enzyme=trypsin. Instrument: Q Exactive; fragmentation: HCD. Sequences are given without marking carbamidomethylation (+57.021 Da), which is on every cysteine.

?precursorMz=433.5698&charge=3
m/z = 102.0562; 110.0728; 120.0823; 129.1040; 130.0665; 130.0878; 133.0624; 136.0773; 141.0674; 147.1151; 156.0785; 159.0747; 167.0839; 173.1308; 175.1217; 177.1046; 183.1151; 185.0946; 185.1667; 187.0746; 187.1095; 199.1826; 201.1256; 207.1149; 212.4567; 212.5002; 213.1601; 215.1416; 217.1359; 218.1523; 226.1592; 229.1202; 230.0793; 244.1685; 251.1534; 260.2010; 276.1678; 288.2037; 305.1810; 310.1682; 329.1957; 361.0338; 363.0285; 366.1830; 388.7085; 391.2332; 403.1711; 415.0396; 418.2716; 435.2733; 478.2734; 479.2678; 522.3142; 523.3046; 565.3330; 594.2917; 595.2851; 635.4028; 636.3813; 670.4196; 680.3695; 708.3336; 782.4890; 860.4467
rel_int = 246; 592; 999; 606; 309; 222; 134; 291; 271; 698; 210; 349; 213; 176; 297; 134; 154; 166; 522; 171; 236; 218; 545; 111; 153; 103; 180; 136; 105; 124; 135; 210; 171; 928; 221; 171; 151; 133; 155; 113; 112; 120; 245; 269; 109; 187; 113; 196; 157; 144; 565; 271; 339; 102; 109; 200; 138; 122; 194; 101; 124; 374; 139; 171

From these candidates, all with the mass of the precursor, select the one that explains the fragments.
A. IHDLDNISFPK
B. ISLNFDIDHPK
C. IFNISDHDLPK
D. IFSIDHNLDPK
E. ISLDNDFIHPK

A; IHDLDNISFPK.

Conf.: 99%
Peak annotations: 120.0823: imm. F; 244.1685: y2; 147.1151: y1; 129.1040: y1-H2O; 110.0728: imm. H; 478.2734: y4; 708.3336: b6; 479.2678: b4; 366.1830: b3; 130.0878: y1-NH3; 251.1534: b2; 594.2917: b5; 391.2332: y3; 226.1592: y2-H2O